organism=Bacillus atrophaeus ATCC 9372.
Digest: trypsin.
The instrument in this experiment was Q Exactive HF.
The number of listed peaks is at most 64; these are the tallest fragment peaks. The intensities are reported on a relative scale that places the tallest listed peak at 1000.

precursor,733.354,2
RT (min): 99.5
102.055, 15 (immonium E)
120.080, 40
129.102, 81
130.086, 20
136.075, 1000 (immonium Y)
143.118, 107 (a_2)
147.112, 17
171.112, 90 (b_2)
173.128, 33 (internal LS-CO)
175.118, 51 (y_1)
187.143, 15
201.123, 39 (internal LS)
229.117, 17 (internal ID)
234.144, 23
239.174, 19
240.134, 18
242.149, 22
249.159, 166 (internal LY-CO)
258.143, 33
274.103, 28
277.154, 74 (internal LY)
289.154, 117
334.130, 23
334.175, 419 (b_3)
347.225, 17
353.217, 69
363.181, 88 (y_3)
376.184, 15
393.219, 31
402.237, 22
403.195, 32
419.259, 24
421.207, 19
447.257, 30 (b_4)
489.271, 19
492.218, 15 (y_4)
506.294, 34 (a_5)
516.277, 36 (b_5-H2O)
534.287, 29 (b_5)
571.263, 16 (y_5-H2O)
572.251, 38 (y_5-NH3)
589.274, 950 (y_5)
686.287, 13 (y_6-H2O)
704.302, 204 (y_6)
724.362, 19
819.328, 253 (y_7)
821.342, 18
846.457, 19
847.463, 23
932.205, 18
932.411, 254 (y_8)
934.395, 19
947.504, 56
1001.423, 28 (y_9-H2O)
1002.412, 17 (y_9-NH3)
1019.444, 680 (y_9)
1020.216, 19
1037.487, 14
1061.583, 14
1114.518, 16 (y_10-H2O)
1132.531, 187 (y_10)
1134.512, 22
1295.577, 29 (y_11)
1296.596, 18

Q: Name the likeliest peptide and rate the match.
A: GLYLSIDDPEGMR
Reliability: high, 99%

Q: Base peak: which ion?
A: m/z 136.075 represents immonium Y, namely the immonium ion of tyrosine.

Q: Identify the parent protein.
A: Malate dehydrogenase (BATR1942_12745, A0ABM5M063), residues 125 to 137.

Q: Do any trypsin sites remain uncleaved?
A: No missed sites.

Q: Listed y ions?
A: y1, y3, y4, y5, y6, y7, y8, y9, y10 and y11.